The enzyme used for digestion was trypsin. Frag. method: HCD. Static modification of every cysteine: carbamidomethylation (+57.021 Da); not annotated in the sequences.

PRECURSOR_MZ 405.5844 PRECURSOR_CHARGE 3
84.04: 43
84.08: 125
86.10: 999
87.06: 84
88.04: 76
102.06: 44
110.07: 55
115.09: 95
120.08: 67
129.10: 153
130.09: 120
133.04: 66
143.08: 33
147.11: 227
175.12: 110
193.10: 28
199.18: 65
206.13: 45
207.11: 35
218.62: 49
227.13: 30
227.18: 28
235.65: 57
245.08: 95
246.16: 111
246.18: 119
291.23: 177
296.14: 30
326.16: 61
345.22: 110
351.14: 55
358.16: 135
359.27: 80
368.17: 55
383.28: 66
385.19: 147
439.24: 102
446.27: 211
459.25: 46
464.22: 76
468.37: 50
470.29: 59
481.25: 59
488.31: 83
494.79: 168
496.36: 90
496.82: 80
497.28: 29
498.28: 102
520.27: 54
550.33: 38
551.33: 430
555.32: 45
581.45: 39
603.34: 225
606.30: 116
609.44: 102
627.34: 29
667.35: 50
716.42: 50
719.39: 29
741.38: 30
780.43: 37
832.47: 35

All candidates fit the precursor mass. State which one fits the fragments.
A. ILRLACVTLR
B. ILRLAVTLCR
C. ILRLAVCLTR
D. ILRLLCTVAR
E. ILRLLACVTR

Final answer: D, ILRLLCTVAR. Counting the matched b and y ions gives 8 for A, 8 for B, 9 for C, 13 for D and 11 for E.

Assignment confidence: near certain
Marked peaks:
86.10	imm(L/I)
133.04	imm(C(cam))
175.12	y1+
199.18	a2+
227.18	b2+
246.16	y2+
345.22	y3+
383.28	b3+
446.27	y4+
468.37	a4+
494.79	y8++
496.36	b4+
551.33	y9++
581.45	a5+
606.30	y5+
609.44	b5+
719.39	y6+
832.47	y7+